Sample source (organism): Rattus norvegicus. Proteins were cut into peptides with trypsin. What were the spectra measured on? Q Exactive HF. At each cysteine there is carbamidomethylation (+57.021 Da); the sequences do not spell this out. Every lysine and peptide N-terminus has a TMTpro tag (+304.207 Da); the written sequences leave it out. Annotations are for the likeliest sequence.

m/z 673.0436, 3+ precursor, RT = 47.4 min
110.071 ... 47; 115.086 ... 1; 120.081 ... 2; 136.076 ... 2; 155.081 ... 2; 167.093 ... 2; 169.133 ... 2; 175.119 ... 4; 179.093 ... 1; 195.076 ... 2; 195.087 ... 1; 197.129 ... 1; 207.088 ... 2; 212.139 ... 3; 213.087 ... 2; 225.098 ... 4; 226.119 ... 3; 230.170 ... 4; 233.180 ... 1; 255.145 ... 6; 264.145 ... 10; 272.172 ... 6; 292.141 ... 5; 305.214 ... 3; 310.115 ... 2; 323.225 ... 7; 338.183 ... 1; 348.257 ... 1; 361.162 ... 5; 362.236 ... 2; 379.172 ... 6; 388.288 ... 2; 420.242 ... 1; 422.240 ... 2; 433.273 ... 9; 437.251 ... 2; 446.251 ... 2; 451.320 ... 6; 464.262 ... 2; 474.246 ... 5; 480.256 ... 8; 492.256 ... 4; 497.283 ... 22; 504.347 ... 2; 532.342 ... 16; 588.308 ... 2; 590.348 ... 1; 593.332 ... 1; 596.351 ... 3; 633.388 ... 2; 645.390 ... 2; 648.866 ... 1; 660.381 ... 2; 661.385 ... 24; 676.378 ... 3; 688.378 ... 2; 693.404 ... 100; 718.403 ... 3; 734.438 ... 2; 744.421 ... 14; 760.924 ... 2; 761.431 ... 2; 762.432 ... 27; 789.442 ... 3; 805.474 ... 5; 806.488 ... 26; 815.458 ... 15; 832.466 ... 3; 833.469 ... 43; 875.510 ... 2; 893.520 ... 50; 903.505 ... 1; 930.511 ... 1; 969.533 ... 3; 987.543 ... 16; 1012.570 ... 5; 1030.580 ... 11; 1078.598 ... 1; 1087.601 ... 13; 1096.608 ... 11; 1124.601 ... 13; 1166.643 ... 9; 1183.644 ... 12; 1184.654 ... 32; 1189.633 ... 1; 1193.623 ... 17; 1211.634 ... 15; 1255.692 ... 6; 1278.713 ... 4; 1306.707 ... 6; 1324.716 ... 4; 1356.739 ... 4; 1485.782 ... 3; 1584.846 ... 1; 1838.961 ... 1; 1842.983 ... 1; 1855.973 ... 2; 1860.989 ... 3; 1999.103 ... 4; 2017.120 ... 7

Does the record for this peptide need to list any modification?
No, none to report.

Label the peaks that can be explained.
{"y1": 175.119, "y2": 272.172, "y5": 497.283, "y6": 596.351, "y7": 693.404, "y8": 806.488, "y9": 893.520, "y10": 1030.580, "y11": 1087.601, "y12": 1184.654, "y13": 1255.692, "y14": 1356.739, "y15": 1485.782, "y16": 1584.846, "b1": 362.236, "b2": 433.273, "b3": 532.342, "b4": 661.385, "b5": 762.432, "b6": 833.469, "b8": 987.543, "b9": 1124.601, "b10": 1211.634, "b11": 1324.716, "b13²⁺": 760.924, "y2-NH3": 255.145, "y5-NH3": 480.256, "y7-NH3": 676.378, "y9-H2O": 875.510, "y10-H2O": 1012.570, "y12-H2O": 1166.643, "b5-H2O": 744.421, "b6-H2O": 815.458, "b8-H2O": 969.533, "b10-H2O": 1193.623, "b11-H2O": 1306.707, "a3": 504.347, "a4": 633.388, "a5": 734.438, "a6": 805.474, "a9": 1096.608, "a10": 1183.644, "p": 2017.120, "internal PG": 155.081, "internal GH-CO": 167.093, "internal PV-CO": 169.133, "internal GH": 195.087, "internal PV": 197.129, "internal HS-H2O": 207.088, "internal HS": 225.098, "internal APG": 226.119, "internal PGH": 292.141, "internal HSL": 338.183, "internal PGHS": 379.172, "internal PVPGA": 422.240, "internal PGHSL": 492.256, "immonium H": 110.071, "tag ion": 305.214, "b13²⁺ isotope": 761.431}

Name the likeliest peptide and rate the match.
GAVETAPGHSLPVPGAPR
How sure: 99%

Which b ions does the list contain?
b1, b2, b3, b4, b5, b6, b8, b9, b10, b11 and b13.

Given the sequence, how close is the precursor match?
With a calculated m/z of 673.0432, the error comes to +0.6 ppm.